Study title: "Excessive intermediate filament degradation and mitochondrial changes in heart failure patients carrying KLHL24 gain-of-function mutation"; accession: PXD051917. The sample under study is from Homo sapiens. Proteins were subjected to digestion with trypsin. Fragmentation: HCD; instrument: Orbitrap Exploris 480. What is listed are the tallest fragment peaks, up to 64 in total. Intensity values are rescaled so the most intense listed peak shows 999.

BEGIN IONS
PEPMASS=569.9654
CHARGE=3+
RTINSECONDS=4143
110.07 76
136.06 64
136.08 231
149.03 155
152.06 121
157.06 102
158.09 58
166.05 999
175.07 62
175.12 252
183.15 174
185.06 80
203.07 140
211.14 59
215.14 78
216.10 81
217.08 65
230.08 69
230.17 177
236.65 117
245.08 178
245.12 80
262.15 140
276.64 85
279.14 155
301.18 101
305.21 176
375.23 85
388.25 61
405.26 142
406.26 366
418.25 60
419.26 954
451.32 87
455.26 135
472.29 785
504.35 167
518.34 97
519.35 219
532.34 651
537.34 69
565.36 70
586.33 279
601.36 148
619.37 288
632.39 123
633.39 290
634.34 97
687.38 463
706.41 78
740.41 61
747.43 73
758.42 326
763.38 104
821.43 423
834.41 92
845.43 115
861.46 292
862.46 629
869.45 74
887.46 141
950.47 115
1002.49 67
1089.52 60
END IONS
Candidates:
#1 (+304.21)-NLSSDEATNPISR (confidence 99%)
Mods: a TMTpro tag on the N-terminus | Theoretical neutral mass: 1706.8760 Da | Cleavages seen: 12 of 12 | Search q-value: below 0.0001 | Taxon: Homo sapiens | Precursor neutral mass: 1706.874 Da | Order not shown by the fragments: none
Marked peaks:
m/z 157.06: int SS-H2O
m/z 158.09: y(1)-NH3
m/z 175.07: int SS
m/z 175.12: y(1)
m/z 183.15: int PI-CO
m/z 185.06: int SD-H2O
m/z 203.07: int SD
m/z 211.14: int PI
m/z 216.10: int TN
m/z 217.08: int DE-CO
m/z 236.65: y(4)²⁺
m/z 245.08: int DE
m/z 245.12: y(2)-NH3
m/z 262.15: y(2)
m/z 305.21: cleaved tag
m/z 375.23: y(3)
m/z 419.26: b(1)
m/z 455.26: y(4)-NH3
m/z 472.29: y(4)
m/z 504.35: a(2)
m/z 532.34: b(2)
m/z 586.33: y(5)
m/z 601.36: b(3)-H2O
m/z 619.37: b(3)
m/z 687.38: y(6)
m/z 706.41: b(4)
m/z 740.41: y(7)-H2O
m/z 758.42: y(7)
m/z 821.43: b(5)
m/z 869.45: y(8)-H2O
m/z 887.46: y(8)
m/z 950.47: b(6)
m/z 1002.49: y(9)
m/z 1089.52: y(10)